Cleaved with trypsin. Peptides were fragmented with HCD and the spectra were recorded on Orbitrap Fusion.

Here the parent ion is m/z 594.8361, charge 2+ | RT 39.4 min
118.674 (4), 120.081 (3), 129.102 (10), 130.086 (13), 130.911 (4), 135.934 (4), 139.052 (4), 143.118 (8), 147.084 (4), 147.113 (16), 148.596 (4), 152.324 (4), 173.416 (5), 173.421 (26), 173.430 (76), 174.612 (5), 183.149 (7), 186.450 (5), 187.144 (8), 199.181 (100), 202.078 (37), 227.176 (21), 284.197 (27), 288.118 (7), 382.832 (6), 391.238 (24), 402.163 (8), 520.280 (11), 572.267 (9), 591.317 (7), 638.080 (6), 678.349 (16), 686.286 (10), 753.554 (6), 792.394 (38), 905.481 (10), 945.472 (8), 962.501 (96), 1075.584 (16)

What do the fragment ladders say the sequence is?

From precursor m/z 594.8361 and charge 2+, the neutral mass comes to 1187.658 Da.

y-ion ladder, read starting at the C-terminus, from H2O plus a proton (19.018):
y1 147.113: +128.095 = K
y3 391.238: +244.125 = a gap (could be F + P, or L/I + M, in either order)
y4 520.280: +129.042 = E
y5 591.317: +71.037 = A
y6 678.349: +87.032 = S
y7 792.394: +114.045 = N
y8 905.481: +113.087 = L/I
y9 962.501: +57.020 = G
y10 1075.584: +113.083 = L/I
Mass difference, last y ion to MH+: 113.08 = L/I

With a proton (1.007) as the starting point, the b ladder from the N-terminus reads:
b2 227.176: +226.169 = tentatively L/I + L/I
b3 284.197: +57.021 = G

From these steps alone: LLGLNSAE<gap 244.125>K. Read L as L or I.

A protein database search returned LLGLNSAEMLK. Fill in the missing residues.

ML accounts for the 244.125 gap (calc. 244.125).
Total: 1187.658 Da calculated, 1187.658 Da from the precursor.

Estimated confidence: confident, 99%
Ions assigned: 129.102 y1-H2O+ | 130.086 y1-NH3+ | 147.113 y1+ | 199.181 a2+ | 227.176 b2+ | 284.197 b3+ | 288.118 internal-SAE | 391.238 y3+ | 402.163 internal-NSAE | 520.280 y4+ | 591.317 y5+ | 678.349 y6+ | 792.394 y7+ | 905.481 y8+ | 945.472 y9-NH3+ | 962.501 y9+ | 1075.584 y10+